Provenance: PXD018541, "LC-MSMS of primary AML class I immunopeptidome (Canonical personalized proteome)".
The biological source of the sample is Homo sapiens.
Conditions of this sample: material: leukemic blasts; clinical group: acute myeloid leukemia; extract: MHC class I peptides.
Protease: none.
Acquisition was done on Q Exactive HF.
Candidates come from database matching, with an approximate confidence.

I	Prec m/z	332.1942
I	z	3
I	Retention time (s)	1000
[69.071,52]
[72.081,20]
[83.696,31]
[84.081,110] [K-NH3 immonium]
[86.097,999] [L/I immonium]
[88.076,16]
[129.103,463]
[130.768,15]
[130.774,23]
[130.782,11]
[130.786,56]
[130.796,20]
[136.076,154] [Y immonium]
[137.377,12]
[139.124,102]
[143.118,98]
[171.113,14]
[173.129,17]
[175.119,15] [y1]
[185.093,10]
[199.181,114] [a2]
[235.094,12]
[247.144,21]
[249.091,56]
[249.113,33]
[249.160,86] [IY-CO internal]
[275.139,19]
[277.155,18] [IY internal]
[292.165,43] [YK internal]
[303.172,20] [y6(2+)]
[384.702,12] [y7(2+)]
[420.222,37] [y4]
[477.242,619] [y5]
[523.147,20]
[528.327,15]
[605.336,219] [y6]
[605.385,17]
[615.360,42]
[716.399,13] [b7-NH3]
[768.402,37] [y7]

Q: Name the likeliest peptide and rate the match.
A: IIYKGGTSR
Confidence in the match: almost certain
Other contenders: nothing close